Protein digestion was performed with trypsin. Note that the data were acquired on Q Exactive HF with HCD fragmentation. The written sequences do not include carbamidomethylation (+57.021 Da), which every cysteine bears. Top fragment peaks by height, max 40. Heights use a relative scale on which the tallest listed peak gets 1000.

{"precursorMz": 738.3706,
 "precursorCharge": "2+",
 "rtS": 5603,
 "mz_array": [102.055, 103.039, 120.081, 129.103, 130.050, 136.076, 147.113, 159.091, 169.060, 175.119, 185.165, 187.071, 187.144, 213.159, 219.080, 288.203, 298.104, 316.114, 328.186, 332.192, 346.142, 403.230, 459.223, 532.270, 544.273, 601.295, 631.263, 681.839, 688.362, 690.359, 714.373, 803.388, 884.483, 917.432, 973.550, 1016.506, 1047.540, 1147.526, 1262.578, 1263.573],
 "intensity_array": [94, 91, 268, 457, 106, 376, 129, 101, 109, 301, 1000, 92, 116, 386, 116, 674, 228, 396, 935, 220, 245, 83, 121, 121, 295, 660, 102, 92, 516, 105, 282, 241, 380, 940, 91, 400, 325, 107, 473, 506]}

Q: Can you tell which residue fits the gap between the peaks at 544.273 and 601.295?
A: The residue mass of glycine (G) is 57.021, which matches the gap of 57.022.

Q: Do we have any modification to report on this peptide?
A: Yes, specifically deamidation on N11.

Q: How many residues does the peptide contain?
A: Residues: 15.

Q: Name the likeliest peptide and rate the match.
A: EGEIYGLIGPN[+0.9840]GAGK
Confidence in the match: 0.95

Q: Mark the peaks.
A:
601.30 y7
129.10 y1-H2O
316.11 b3
884.48 y10
136.08 Imm-Y
1047.54 y11
544.27 y6
714.37 y8
298.10 b3-H2O
332.19 y4
147.11 y1
169.06 b2-H2O
102.06 a1
187.07 b2

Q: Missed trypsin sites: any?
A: The peptide contains none.

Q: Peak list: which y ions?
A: y1, y4, y6, y7, y8, y10 and y11.